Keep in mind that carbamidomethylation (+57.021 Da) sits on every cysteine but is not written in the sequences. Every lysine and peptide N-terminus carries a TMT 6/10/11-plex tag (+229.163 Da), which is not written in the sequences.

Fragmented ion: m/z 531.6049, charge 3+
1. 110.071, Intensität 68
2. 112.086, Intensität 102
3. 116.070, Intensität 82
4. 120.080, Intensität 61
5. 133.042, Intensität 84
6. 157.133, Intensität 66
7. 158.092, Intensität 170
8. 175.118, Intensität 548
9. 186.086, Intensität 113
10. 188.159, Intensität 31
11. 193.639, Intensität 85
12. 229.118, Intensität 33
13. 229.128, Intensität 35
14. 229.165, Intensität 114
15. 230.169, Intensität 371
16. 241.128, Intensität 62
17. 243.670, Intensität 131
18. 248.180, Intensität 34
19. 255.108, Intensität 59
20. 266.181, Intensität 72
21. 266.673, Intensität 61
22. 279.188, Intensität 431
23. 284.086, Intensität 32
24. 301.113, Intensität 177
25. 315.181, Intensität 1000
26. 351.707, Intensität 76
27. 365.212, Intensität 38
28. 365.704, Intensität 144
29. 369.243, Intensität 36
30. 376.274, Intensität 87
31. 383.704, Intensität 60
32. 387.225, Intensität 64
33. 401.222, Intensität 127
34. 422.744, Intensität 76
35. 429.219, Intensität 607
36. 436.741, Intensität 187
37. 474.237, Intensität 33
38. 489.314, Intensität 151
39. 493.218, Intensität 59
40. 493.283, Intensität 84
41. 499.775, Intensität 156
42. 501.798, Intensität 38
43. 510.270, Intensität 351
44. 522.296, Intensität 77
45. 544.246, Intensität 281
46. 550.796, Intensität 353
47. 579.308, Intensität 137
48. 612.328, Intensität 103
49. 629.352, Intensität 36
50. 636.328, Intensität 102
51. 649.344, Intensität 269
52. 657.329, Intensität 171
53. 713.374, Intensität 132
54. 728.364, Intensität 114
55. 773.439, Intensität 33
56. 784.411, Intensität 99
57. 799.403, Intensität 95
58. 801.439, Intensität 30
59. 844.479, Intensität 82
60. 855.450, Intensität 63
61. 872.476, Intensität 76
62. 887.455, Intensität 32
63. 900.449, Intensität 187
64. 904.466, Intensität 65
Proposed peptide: RQDTAALDGNM[+15.9949]R [almost certain]
Mods: oxidation on M11; Chemical formula: C60[13C]4H110N21[15N]O23S; Explained intensity: 66%; Cleavages seen: 10 of 11; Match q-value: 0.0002; Source protein: Uncharacterized protein (CHLRE_18g749797v5, A0A2K3CNK3); Protein positions: 434-445; Species: Chlamydomonas reinhardtii; Measured neutral mass: 1591.793 Da; Residues whose order the peaks leave open: Q2-D3
Peak assignments: b3 2+ = 315.181, y4-CH4SO = 429.219, y1 = 175.118, cleaved tag = 230.169, b8 2+ = 550.796, precursor-CH4SO 3+ = 510.270, y5-CH4SO = 544.246, b6 2+ = 436.741, y9-CH4SO = 900.449, y6-CH4SO = 657.329, y1-NH3 = 158.092, b4 2+ = 365.704, b9 2+ = 579.308, b4-NH3 = 713.374, b5 2+ = 401.222, y7-CH4SO = 728.364, b3-NH3 = 612.328, R-NH3 immonium = 112.086, b10 2+ = 636.328, b5-NH3 = 784.411, y8-CH4SO = 799.403, b1 2+ = 193.639, b7 2+ = 493.283, a6 = 844.479, b6 = 872.476, b6-NH3 = 855.450, y4 = 493.218, b3 = 629.352, a5 = 773.439, b5 = 801.439

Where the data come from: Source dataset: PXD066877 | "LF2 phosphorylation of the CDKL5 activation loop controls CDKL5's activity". The sample originates from Chlamydomonas reinhardtii. Sample conditions: method: TMT 6-plex, Q Exactive Plus. The peptides result from digestion with trypsin. How were the ions fragmented? By HCD.